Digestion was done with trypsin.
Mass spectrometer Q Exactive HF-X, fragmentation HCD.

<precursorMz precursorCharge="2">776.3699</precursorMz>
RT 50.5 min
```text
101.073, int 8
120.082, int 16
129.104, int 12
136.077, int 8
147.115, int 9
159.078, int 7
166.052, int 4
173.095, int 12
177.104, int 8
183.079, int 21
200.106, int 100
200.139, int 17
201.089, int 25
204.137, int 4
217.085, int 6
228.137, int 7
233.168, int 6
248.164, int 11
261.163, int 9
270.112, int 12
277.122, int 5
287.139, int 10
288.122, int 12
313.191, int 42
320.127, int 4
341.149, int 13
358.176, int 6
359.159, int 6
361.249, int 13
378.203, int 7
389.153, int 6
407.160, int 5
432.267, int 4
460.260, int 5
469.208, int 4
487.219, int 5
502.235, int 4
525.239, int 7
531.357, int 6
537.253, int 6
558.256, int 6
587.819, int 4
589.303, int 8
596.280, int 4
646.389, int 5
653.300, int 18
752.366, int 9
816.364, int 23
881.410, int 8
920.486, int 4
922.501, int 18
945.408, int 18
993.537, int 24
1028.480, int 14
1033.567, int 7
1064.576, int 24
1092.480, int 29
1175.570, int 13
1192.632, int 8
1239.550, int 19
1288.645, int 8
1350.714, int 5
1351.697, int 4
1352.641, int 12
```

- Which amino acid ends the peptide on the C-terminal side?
  The residue is lysine (K).

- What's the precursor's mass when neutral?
  1550.725 Da, found by subtracting 1.00728 from the m/z and multiplying the difference by 2.

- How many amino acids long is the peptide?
  Length: 14 residues.

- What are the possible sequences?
    AQLFFEYGAM[+15.9949]SSGK (confidence 0.99)

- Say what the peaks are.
  200.106 = b2, 313.191 = b3, 1092.480 = y10, 816.364 = y8, 183.079 = b2-NH3, 1239.550 = y11, 945.408 = y9, 653.300 = y7, 120.082 = immonium F, 1028.480 = y10-CH4SO, 1352.641 = y12, 129.104 = y1-H2O, 147.115 = y1, 752.366 = y8-CH4SO, 261.163 = internal LF, 589.303 = y7-CH4SO, 101.073 = immonium Q, 136.077 = immonium Y, 881.410 = y9-CH4SO, 378.203 = y4, 525.239 = y5, 233.168 = internal LF-CO, 460.260 = b4, 277.122 = internal FE, 596.280 = y6, 432.267 = a4, 204.137 = y2
Likely also present: AESAQAAFEDAVITK, charge 2, m/z 775.90; its peaks: 201.089 = b2, 248.164 = y2, 288.122 = b3, 359.159 = b4, 361.249 = y3, 487.219 = b5, 531.357 = y5, 558.256 = b6, 646.389 = y6, 922.501 = y8, 993.537 = y9, 1064.576 = y10, 1192.632 = y11, 1350.714 = y13